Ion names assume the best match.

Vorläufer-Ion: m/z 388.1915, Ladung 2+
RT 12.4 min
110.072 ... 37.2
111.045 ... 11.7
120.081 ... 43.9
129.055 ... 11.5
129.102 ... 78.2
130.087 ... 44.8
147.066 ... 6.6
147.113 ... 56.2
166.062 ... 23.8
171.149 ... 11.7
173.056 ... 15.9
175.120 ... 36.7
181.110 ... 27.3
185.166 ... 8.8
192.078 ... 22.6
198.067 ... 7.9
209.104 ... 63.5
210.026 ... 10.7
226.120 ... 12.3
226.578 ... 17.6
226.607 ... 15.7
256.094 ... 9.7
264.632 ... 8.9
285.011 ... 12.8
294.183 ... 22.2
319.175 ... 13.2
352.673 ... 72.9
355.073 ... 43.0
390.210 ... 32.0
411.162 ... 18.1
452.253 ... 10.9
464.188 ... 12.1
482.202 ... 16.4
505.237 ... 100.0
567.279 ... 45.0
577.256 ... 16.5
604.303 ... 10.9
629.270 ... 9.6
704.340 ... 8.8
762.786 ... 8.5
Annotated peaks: {"147.113": "y1", "294.183": "y2", "452.253": "y4", "567.279": "y5", "704.340": "y6", "352.673": "y6 2+", "209.104": "b2", "411.162": "b4", "482.202": "b5", "629.270": "b6", "129.102": "y1-H2O", "130.087": "y1-NH3", "464.188": "b5-H2O", "181.110": "a2", "110.072": "immonium H", "120.081": "immonium F"}
Proposed peptides:
- AHDSAFK (confident)
Chemical formula: C34H50N10O11 | Calculated mass: 774.3661 Da | Share of listed intensity explained: 55% | Cleavages seen: 6 of 6 | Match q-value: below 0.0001

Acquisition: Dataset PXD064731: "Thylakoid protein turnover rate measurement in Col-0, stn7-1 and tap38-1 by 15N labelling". This one is from Arabidopsis thaliana. Experimental condition: strain: Col-0; genotype: wild type; treatment: 15N metabolic labelling. Digest: trypsin. The fragmentation method was HCD, and the measurements were made on Orbitrap Exploris 240.